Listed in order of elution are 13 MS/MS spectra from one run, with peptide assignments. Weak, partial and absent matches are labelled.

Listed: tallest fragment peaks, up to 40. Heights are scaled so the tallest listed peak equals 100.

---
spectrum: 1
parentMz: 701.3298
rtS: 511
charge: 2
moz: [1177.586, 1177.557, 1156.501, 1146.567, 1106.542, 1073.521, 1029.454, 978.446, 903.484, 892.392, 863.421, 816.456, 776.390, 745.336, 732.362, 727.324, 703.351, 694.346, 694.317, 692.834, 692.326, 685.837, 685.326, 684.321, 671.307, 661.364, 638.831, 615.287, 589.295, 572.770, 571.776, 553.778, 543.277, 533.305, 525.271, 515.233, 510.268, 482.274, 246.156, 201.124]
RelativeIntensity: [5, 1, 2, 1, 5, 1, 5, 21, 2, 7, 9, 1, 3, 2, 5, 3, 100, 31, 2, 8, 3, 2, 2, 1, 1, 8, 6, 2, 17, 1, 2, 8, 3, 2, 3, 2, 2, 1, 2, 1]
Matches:
1. ATSLHC(cam)SQVGDAR (prob. 90%)
Bond coverage: 6 of 12 | Neutral mass: 1400.645 Da | Order not fixed by the main ion series: A1-T2, S7-D11, A12-R13
Ion assignments:
892.392 → y8+
1029.454 → y9+
732.362 → y7+
692.326 → prec-H2O++
571.776 → y10++
1156.501 → b11+
510.268 → b5+
515.233 → y9++
615.287 → y11++
246.156 → y2+
482.274 → a5+

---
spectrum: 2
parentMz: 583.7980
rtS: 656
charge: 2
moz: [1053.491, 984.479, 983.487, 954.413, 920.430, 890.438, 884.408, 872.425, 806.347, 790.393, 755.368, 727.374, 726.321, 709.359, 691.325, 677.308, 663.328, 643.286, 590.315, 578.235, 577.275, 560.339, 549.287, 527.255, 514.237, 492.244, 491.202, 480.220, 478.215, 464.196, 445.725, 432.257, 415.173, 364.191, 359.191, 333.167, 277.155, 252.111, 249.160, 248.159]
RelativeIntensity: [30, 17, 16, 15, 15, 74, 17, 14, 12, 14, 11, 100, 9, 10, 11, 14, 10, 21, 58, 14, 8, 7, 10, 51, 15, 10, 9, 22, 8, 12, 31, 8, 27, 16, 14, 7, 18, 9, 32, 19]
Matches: none found
Neutral mass: 1165.581 Da

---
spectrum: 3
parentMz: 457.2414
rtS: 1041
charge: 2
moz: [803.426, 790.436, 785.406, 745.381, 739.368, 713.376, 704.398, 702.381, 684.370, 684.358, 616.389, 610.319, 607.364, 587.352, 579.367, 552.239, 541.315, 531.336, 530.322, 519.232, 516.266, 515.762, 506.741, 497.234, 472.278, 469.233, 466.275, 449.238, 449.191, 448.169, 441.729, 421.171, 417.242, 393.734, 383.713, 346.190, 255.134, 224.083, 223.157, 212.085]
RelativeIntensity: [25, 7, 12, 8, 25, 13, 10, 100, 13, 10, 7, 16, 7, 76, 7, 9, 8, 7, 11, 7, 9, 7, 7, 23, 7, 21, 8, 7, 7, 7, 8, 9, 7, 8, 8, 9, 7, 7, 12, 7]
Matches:
1. QT(-h2o)DGLIER (prob. 75%)
2. QTD(-h2o)GLIER (prob. 15%)
3. none of these (prob. 10%)
Too few site-determining ions to place the modification firmly.
Neutral mass: 912.468 Da
Ion assignments under the best match:
702.381 → y6+
587.352 → y5+
739.368 → b7+
497.234 → b5+
610.319 → b6+
684.370 → y6-H2O+
785.406 → y7+
530.322 → y4+
417.242 → y3+

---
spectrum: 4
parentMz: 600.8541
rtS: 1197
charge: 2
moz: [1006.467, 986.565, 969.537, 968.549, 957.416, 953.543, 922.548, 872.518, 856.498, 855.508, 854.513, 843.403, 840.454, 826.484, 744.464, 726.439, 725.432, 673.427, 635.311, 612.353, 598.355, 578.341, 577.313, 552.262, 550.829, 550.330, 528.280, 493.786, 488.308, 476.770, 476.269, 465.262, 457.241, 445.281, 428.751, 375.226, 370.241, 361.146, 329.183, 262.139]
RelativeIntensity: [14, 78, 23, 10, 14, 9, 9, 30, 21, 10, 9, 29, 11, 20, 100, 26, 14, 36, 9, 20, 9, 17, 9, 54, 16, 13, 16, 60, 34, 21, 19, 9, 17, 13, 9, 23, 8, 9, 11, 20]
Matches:
1. TLNQAK(cam)LLDK (prob. 90%)
Bond coverage: 8 of 9 | Neutral mass: 1199.694 Da | Order not fixed by the main ion series: D9-K10
Ion assignments:
744.464 → y6+
986.565 → y8+
493.786 → y8++
673.427 → y5+
488.308 → y4+
872.518 → y7+
375.226 → y3+
969.537 → y8-NH3+
262.139 → y2+
826.484 → b7+
457.241 → b4+
550.829 → y9++ iso1
528.280 → b5+
550.330 → y9++
329.183 → b3+
968.549 → y8-H2O+
855.508 → y7-NH3+
922.548 → b8-NH3+
854.513 → y7-H2O+

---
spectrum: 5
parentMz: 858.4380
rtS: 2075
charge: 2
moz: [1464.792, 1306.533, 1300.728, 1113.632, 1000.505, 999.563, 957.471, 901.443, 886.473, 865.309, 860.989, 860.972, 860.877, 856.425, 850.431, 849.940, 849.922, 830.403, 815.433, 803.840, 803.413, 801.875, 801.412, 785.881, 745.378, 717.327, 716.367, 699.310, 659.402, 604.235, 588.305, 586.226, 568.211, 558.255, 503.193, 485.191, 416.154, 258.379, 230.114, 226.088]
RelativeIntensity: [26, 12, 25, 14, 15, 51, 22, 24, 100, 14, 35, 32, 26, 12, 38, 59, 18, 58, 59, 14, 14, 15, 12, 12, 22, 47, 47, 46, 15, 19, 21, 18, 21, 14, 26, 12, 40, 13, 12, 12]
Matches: unknown
Neutral mass: 1714.861 Da

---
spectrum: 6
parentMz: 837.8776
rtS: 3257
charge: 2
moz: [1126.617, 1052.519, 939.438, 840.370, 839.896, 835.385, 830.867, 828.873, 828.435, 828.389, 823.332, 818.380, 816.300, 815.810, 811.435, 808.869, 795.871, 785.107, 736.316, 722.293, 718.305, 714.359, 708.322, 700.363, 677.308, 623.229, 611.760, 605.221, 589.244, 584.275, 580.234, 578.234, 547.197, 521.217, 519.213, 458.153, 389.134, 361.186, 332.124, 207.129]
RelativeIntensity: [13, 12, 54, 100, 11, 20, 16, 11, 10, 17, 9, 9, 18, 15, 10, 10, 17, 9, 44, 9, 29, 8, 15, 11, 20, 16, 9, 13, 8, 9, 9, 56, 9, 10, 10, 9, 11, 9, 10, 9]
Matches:
1. FSN(deam)SDAIVYVGC(cam)GER (prob. 95%)
Bond coverage: 7 of 14 | Neutral mass: 1673.741 Da | Order not fixed by the main ion series: F1-A6, G13-R15
Ion assignments:
840.370 → y7+
578.234 → y5+
939.438 → y8+
736.316 → b7+
718.305 → b7-H2O+
677.308 → y6+
835.385 → b8+
623.229 → b6+
708.322 → a7+
605.221 → b6-H2O+
1052.519 → y9+
828.873 → prec-H2O++
389.134 → N(deam)SDA internal
521.217 → y4+
332.124 → b3-H2O+
361.186 → y3+
823.332 → y7-NH3+

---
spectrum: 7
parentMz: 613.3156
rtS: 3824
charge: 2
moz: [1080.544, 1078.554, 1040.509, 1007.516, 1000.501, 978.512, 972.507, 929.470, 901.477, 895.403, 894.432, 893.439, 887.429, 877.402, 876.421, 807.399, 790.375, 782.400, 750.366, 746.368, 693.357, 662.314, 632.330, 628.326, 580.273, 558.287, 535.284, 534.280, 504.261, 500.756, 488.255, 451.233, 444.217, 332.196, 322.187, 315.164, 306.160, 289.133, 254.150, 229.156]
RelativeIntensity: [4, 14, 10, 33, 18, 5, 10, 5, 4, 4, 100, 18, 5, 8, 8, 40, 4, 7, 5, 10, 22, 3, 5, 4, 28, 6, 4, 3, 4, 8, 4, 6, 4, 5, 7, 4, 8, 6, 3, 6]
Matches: no confident match
Neutral mass: 1224.617 Da

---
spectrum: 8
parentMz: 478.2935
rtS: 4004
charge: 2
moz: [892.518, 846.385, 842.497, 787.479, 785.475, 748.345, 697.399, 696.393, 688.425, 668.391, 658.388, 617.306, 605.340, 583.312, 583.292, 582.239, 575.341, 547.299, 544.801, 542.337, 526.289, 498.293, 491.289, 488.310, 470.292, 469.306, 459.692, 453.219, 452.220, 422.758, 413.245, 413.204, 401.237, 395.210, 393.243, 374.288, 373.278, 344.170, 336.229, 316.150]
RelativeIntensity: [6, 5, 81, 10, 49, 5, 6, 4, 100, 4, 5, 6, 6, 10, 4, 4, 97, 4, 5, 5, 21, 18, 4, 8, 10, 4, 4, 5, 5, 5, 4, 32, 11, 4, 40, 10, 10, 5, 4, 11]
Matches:
1. LGPISDILK (prob. 99%)
Bond coverage: 7 of 8 | Neutral mass: 954.572 Da | Termini: one end was not made by the enzyme | Order not fixed by the main ion series: L8-K9
Ion assignments:
688.425 → y6+
575.341 → y5+
842.497 → y8+
785.475 → y7+
393.243 → y7++
413.204 → PISD internal
526.289 → PISDI internal
316.150 → ISD internal
583.312 → b6+
470.292 → y4-H2O+
373.278 → y3+
488.310 → y4+
413.245 → y8-NH3++
696.393 → b7+

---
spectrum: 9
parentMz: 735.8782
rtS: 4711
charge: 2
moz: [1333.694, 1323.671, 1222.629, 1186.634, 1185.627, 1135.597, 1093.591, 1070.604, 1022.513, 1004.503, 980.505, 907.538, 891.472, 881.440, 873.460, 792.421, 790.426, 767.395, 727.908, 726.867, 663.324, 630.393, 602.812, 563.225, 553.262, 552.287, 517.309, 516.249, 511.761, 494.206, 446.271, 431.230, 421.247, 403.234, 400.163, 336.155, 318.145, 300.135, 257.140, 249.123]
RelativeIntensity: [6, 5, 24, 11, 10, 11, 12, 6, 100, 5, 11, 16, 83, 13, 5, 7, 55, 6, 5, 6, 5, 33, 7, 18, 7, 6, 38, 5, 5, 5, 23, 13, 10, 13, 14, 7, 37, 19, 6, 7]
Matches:
1. FTSIMTC(cam)LASVAR(me) (prob. 85%)
2. none of these (prob. 15%)
Bond coverage: 9 of 12 | Neutral mass: 1469.742 Da | Order not fixed by the main ion series: S10-R13
Ion assignments:
1022.513 → y9+
891.472 → y8+
790.426 → y7+
517.309 → y5+
318.145 → b3-H2O+
630.393 → y6+
1222.629 → y11+
446.271 → y4+
431.230 → b4-H2O+
1135.597 → y10+
336.155 → b3+
249.123 → b2+
602.812 → y11-H2O++
726.867 → prec-H2O++
1323.671 → y12+
511.761 → y9++
1004.503 → y9-H2O+
873.460 → y8-H2O+

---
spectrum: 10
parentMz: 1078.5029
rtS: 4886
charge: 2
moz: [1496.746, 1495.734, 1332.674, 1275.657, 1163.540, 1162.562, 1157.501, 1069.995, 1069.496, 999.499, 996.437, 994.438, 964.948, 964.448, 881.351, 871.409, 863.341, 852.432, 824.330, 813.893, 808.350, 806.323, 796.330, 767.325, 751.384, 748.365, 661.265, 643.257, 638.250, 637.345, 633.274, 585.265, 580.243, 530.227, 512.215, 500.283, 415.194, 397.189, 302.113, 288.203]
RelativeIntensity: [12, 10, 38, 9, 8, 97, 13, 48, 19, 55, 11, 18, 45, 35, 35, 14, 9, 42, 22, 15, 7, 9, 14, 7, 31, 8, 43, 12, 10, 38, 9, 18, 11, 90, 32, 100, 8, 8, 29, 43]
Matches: no peptide assigned
Neutral mass: 2154.991 Da

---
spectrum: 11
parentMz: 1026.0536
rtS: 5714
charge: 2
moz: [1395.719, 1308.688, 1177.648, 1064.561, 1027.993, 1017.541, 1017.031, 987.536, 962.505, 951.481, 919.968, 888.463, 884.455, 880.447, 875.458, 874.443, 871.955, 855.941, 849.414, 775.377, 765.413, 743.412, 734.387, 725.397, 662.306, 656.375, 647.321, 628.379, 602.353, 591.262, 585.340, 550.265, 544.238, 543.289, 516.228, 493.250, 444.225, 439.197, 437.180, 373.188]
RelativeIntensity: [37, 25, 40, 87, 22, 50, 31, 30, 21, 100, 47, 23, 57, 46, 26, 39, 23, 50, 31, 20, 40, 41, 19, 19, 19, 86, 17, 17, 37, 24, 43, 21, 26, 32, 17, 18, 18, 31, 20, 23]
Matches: none found
Neutral mass: 2050.093 Da

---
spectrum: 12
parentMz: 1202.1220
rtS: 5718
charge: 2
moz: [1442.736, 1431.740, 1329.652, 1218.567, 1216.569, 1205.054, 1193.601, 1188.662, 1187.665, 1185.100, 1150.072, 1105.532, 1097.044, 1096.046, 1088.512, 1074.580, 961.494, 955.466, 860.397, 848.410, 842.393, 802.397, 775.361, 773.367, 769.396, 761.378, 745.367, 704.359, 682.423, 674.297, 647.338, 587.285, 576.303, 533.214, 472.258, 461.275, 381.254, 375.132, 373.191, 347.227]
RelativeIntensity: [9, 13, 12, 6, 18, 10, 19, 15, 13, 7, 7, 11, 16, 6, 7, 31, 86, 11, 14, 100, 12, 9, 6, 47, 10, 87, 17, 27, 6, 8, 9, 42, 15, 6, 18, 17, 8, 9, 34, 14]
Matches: no reliable match
Neutral mass: 2402.229 Da

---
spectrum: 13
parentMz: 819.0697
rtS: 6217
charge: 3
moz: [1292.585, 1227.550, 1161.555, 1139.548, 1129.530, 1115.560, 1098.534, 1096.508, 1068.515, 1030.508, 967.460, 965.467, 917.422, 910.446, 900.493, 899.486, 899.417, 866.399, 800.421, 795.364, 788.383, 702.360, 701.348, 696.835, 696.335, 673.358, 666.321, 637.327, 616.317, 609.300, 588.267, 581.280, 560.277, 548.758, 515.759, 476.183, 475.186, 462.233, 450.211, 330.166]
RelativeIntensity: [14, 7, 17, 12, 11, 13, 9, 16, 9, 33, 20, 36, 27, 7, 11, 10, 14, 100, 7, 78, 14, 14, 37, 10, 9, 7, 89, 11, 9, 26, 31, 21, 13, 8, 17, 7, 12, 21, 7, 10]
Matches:
1. VVPDFDLISEIMMVAEGFTDAR (prob. 90%)
Bond coverage: 10 of 21 | Neutral mass: 2454.187 Da | Termini: one end was not made by the enzyme | Order not fixed by the main ion series: V1-I8, S9-E10, T19-R22
Ion assignments:
866.399 → y8+
666.321 → y6+
795.364 → y7+
701.348 → PDFDLI internal
965.467 → y9+
588.267 → PDFDL internal
609.300 → y5+
462.233 → y4+
1096.508 → y10+
1115.560 → b10+
900.493 → b8+ iso1
899.486 → b8+
330.166 → ISE internal
548.758 → y10++
1227.550 → y11+

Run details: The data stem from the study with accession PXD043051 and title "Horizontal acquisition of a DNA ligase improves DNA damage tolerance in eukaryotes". The origin of the sample is Adineta vaga. The sample: material: whole animal soluble protein extract. Digestion of the proteins employed trypsin. The instrument in this experiment was timsTOF Pro.